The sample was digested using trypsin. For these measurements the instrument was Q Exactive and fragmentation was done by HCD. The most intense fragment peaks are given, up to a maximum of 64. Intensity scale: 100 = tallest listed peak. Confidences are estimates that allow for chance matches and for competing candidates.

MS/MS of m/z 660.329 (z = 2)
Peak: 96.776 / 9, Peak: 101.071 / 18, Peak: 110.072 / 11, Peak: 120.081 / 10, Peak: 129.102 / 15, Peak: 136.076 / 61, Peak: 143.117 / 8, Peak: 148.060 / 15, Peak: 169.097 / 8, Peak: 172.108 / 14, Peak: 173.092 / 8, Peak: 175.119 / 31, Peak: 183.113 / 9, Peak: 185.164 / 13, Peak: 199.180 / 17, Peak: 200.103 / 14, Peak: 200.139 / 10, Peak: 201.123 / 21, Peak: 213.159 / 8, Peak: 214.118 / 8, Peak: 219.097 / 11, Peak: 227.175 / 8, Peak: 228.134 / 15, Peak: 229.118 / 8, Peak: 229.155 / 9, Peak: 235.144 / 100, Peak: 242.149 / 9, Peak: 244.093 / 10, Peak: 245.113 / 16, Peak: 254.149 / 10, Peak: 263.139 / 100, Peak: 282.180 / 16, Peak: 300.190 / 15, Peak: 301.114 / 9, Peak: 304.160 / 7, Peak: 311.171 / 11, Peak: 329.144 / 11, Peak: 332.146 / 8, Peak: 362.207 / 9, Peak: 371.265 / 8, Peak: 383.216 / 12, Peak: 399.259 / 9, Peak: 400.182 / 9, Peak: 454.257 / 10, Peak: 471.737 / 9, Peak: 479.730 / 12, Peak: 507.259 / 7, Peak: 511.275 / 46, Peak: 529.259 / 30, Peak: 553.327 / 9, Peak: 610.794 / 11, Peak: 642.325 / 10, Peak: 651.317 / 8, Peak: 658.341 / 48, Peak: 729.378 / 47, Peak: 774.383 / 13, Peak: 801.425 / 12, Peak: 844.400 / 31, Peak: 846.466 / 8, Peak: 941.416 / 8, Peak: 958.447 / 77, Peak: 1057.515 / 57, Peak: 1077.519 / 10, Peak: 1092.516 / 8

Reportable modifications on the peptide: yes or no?
No, nothing to report.

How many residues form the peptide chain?
Residue count: 12.

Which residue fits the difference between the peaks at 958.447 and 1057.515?
For a gap of 99.068, the match is valine (V), with residue mass 99.068.

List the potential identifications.
1. VYVNDAFGAAHR 99%

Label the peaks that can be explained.
* 263.139 = b2
* 235.144 = a2
* 958.447 = y9
* 136.076 = Y immonium
* 1057.515 = y10
* 658.341 = y6
* 729.378 = y7
* 511.275 = y5
* 175.119 = y1
* 844.400 = y8
* 529.259 = y10^2+
* 200.103 = internal GAA
* 479.730 = y9^2+
* 383.216 = y3
* 110.072 = H immonium
* 610.794 = y11^2+
* 329.144 = internal VND
* 120.081 = F immonium
* 362.207 = b3
* 400.182 = internal VNDA
* 301.114 = internal NDA
* 214.118 = internal VN
* 651.317 = p-H2O^2+
* 941.416 = y9-NH3

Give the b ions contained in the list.
b2 and b3.